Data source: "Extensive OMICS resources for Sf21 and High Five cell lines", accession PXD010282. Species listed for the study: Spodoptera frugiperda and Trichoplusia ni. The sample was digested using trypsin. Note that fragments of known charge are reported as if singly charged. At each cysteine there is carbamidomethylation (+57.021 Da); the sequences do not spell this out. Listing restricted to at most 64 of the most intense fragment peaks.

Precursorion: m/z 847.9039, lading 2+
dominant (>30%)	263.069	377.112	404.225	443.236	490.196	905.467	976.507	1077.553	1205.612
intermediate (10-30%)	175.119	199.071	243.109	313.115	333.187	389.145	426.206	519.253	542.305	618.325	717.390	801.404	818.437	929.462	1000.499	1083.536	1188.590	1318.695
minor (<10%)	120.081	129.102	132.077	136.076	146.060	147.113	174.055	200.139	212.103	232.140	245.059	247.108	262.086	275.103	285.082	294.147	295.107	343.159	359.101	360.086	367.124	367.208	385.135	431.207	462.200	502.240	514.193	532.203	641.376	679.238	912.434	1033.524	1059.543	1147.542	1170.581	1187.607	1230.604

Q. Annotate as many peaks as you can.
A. y1 (175.119), y3 (333.187), y4 (404.225), y5 (519.253), y6 (618.325), y7 (717.390), y8 (818.437), y9 (905.467), y10 (976.507), y11 (1077.553), y12 (1205.612), y13 (1318.695), b2 (263.069), b3 (377.112), b4 (490.196), y8-NH3 (801.404), y11-H2O (1059.543), y12-H2O (1187.607), y12-NH3 (1188.590), b2-CH4SO (199.071), b2-H2O (245.059), b3-CH4SO (313.115), b3-H2O (359.101), b3-NH3 (360.086), a4 (462.200), int DNL (343.159)

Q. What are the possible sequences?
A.
1) M(ox)DNLQTASTVVDASAR [99%]

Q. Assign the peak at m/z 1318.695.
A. The peak at m/z 1318.695 is y13: the last 13 residues (LQTASTVVDASAR), charge 1+.

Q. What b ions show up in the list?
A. b2, b3 and b4.